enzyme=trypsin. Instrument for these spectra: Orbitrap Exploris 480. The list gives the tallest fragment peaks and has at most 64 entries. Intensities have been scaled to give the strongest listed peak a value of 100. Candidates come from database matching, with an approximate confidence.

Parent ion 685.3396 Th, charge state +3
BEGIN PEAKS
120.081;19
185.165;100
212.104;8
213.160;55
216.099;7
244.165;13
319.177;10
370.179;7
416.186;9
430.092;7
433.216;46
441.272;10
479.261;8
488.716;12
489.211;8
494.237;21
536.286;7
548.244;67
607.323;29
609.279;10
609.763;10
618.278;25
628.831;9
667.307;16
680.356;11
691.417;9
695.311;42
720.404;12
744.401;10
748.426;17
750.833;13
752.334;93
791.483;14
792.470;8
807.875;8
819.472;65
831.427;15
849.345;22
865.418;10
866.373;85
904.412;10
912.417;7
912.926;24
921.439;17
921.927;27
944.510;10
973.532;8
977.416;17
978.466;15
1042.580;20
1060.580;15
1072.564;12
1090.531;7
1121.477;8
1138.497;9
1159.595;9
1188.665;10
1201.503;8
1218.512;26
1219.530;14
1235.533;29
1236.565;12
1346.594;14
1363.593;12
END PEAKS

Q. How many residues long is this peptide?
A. 20 residues in total.

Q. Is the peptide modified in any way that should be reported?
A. No, none.

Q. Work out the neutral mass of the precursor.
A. Result 2052.997 Da; calc: (m/z − 1.00728) × 3.

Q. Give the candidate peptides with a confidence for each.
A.
1. VLIDLHGAPGSQNGFDNSGR [99%]

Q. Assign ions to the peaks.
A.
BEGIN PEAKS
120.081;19 [imm(F)]
185.165;100 [a2]
212.104;8 [?]
213.160;55 [b2]
216.099;7 [internal-SQ]
244.165;13 [?]
319.177;10 [y3]
370.179;7 [?]
416.186;9 [y4-NH3]
430.092;7 [?]
433.216;46 [y4]
441.272;10 [b4]
479.261;8 [internal-IDLH]
488.716;12 [y9-H2O²⁺]
489.211;8 [y9-NH3²⁺]
494.237;21 [?]
536.286;7 [?]
548.244;67 [y5]
607.323;29 [?]
609.279;10 [y12-H2O²⁺]
609.763;10 [y12-NH3²⁺]
618.278;25 [y12²⁺]
628.831;9 [?]
667.307;16 [?]
680.356;11 [b14²⁺]
691.417;9 [b6]
695.311;42 [y6]
720.404;12 [?]
744.401;10 [?]
748.426;17 [b7]
750.833;13 [y15²⁺]
752.334;93 [y7]
791.483;14 [a8]
792.470;8 [?]
807.875;8 [?]
819.472;65 [b8]
831.427;15 [?]
849.345;22 [y8-NH3]
865.418;10 [?]
866.373;85 [y8]
904.412;10 [?]
912.417;7 [y18-H2O²⁺]
912.926;24 [y18-NH3²⁺]
921.439;17 [y18²⁺]
921.927;27 [?]
944.510;10 [?]
973.532;8 [b10]
977.416;17 [y9-NH3]
978.466;15 [?]
1042.580;20 [b11-H2O]
1060.580;15 [b11]
1072.564;12 [?]
1090.531;7 [?]
1121.477;8 [y11-NH3]
1138.497;9 [y11]
1159.595;9 [?]
1188.665;10 [?]
1201.503;8 [?]
1218.512;26 [y12-NH3]
1219.530;14 [?]
1235.533;29 [y12]
1236.565;12 [?]
1346.594;14 [y14-NH3]
1363.593;12 [y14]
END PEAKS